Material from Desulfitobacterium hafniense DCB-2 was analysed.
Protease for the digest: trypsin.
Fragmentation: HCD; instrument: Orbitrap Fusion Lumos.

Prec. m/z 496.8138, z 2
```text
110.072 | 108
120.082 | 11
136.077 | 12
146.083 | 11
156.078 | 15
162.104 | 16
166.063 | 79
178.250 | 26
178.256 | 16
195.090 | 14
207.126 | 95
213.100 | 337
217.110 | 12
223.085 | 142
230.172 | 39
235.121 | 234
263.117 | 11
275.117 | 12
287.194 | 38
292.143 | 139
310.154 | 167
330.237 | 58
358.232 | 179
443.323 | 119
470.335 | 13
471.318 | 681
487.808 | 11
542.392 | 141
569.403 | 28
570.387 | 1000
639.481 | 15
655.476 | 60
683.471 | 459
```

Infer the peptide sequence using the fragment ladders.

Precursor record: m/z 496.8138 | charge 2+ | neutral mass 991.613 Da.

We read the b series from the N-terminus, starting from a proton (1.007):
b1 287.194: +286.187 = G with the terminal +229.16
b2 358.232: +71.038 = A
b3 471.318: +113.086 = L/I
b4 570.387: +99.069 = V
b5 683.471: +113.084 = L/I
Gap from the last b ion to MH+ - H2O: 291.14 = a gap, perhaps Q + Y

Sequence with mass gaps: [TMT6plex]-GALVL<gap 291.14>. Each L may be isoleucine.

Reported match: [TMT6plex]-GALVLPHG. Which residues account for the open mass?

The gap of 291.14 is PHG, calculated 291.133.
The peptide's calculated mass is 991.602 Da.

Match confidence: near certain
Fragment annotation:
* 570.39 = b4
* 471.32 = b3
* 683.47 = b5
* 213.10 = y2
* 235.12 = internal PH
* 358.23 = b2
* 310.15 = y3
* 542.39 = a4
* 292.14 = y3-H2O
* 443.32 = a3
* 110.07 = immonium H
* 207.13 = internal PH-CO
* 655.48 = a5
* 330.24 = a2
* 230.17 = tag ion
* 287.19 = b1
* 195.09 = y2-H2O
* 487.81 = precursor-H2O^2